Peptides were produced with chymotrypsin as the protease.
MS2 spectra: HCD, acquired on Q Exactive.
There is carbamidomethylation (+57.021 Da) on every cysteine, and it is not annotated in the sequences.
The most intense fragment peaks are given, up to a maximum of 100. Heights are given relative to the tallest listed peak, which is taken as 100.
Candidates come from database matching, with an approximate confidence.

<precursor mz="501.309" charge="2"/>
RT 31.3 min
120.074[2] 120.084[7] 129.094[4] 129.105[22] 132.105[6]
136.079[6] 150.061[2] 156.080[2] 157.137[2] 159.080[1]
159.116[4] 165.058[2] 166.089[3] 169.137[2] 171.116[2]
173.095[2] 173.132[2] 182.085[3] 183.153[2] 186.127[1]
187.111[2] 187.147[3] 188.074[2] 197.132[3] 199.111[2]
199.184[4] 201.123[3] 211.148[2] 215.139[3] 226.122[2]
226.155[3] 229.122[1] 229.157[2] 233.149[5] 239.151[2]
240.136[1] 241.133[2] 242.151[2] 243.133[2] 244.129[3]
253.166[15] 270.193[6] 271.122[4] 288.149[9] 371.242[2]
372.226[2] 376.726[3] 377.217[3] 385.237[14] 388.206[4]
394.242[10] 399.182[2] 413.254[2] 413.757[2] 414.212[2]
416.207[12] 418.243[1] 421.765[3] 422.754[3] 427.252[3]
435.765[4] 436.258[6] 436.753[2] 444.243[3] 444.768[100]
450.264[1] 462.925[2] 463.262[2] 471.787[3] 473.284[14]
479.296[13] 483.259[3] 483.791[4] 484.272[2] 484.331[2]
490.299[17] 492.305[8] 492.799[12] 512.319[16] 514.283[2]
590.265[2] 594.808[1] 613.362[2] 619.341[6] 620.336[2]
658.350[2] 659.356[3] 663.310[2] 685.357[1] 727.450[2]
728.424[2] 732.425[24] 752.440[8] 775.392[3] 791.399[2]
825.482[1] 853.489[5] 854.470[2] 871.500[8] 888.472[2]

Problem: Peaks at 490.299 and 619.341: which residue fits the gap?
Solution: The two peaks differ by 129.042; this matches glutamate (E), residue mass 129.043.

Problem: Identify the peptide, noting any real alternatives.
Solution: IRLETRTL
How sure: 99%

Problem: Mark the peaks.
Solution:
215.139 → y2-H2O
233.149 → y2
243.133 → int. LE
253.166 → b2-NH3
270.193 → b2
371.242 → y3-H2O
372.226 → y3-NH3
376.726 → b6-NH3²⁺
385.237 → b6²⁺
427.252 → b7-NH3²⁺
435.765 → b7²⁺
436.258 → y7-NH3²⁺
444.768 → y7²⁺
490.299 → y4
492.305 → parent-H2O²⁺
492.799 → parent-NH3²⁺
512.319 → b4
613.362 → b5
619.341 → y5
732.425 → y6
752.440 → b6-NH3
853.489 → b7-NH3
871.500 → y7-NH3